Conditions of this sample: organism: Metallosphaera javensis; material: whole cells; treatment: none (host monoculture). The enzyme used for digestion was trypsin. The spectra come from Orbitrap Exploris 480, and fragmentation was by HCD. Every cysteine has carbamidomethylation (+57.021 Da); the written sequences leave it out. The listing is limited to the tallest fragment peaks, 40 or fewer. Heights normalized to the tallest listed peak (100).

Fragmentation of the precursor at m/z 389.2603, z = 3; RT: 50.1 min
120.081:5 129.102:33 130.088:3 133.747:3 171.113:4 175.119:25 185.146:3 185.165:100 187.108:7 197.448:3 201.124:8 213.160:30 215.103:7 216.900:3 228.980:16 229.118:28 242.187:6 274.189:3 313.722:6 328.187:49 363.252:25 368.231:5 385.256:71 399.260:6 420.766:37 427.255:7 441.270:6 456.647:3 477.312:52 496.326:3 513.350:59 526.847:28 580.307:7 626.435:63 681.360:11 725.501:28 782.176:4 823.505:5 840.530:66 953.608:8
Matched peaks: y(1) = 175.119 | a(2) = 185.165 | DV-28 internal = 187.108 | LD-28 internal = 201.124 | b(2) = 213.160 | DV internal = 215.103 | LD internal = 229.118 | LK internal = 242.187 | y(5)(2+) = 313.722 | VLD internal = 328.187 | y(6)(2+) = 363.252 | y(3)-17 = 368.231 | y(3) = 385.256 | y(7)(2+) = 420.766 | VLDV internal = 427.255 | b(4) = 441.270 | y(8)(2+) = 477.312 | b(9)(2+) = 496.326 | y(4) = 513.350 | y(9)(2+) = 526.847 | y(5) = 626.435 | y(6) = 725.501 | y(7)-17 = 823.505 | y(7) = 840.530 | y(8) = 953.608
Peptide: IVLDVLKPIR [70%]; else LVLDVLKPIR [25%]
Measured neutral mass: 1164.759 Da